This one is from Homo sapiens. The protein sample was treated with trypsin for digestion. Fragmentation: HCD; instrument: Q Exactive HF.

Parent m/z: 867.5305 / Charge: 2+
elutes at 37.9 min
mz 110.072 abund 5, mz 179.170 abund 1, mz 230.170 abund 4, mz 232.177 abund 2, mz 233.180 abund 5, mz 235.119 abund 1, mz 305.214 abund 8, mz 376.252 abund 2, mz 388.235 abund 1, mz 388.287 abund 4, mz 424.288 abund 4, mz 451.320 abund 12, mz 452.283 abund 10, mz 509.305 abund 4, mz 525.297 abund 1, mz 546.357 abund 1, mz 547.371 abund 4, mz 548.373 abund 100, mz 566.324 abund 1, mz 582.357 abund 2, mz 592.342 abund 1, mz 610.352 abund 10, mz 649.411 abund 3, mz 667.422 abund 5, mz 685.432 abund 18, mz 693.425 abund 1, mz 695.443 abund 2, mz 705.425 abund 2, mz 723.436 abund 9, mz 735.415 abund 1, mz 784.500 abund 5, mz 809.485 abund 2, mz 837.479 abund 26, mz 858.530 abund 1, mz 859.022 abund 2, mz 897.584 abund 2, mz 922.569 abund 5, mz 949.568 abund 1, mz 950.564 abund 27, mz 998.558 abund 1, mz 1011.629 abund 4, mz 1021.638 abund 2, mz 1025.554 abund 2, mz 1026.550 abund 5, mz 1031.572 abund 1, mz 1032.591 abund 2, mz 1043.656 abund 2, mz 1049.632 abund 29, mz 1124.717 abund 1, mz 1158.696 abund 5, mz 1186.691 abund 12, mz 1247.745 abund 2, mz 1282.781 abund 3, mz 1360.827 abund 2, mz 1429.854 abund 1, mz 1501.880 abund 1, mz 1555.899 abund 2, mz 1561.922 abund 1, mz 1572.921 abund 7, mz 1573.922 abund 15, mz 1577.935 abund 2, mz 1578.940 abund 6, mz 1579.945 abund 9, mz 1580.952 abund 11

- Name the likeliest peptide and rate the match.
  - [TMTpro]-FGTINIVHPK[TMTpro] - 0.99

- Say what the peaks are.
  548.373 -> y2, 1049.632 -> b7, 950.564 -> b6, 837.479 -> b5, 685.432 -> y3, 451.320 -> y1, 1186.691 -> b8, 452.283 -> b1, 610.352 -> b3, 723.436 -> b4, 305.214 -> whole tag, 784.500 -> y4, 922.569 -> a6, 667.422 -> y3-H2O, 1158.696 -> a8, 110.072 -> Imm-H, 424.288 -> a1, 509.305 -> b2, 1011.629 -> y6, 1282.781 -> y9, 582.357 -> a3, 897.584 -> y5, 1021.638 -> a7, 809.485 -> a5, 695.443 -> a4, 705.425 -> b4-H2O, 859.022 -> p-NH3²⁺, 858.530 -> p-H2O²⁺, 1124.717 -> y7, 592.342 -> b3-H2O, 235.119 -> int(HP)

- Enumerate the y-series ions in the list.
  y1, y2, y3, y4, y5, y6, y7 and y9.